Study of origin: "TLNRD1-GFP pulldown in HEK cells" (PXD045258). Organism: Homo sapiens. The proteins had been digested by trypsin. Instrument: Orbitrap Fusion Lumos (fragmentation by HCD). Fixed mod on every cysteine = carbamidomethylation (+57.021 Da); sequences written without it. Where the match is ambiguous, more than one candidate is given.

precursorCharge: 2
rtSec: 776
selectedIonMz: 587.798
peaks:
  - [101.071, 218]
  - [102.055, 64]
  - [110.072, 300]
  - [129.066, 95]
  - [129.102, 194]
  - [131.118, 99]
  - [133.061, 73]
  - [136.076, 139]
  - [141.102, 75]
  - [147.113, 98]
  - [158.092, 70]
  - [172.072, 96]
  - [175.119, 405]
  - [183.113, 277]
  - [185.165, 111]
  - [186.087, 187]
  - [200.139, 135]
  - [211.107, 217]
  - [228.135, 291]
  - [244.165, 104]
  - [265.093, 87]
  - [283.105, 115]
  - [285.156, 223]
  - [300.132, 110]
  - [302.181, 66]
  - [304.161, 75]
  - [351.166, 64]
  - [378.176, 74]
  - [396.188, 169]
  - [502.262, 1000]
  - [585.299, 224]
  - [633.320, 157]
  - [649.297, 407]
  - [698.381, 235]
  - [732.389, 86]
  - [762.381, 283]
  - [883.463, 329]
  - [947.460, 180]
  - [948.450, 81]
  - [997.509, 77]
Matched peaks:
mz,ion
101.07,imm(Q)
102.06,imm(E)
158.09,y1-17
172.07,internal NG
175.12,y1
186.09,internal GQ
200.14,a2
211.11,b2-17
228.14,b2
285.16,b3
300.13,internal NGQ
304.16,y2
396.19,b4-17
502.26,y4
585.30,y5-64
649.30,y5
698.38,y6-64
762.38,y6
883.46,y8-64
947.46,y8
997.51,y9-64
Peptide matches: {"LNGQLM(+15.99)PTER": "99%"}
Modified residues: oxidation on M6 | Cleavages seen: 7 of 9 | Precursor neutral mass: 1173.581 Da | Order not fixed by the main ion series: L1-N2, P7-T8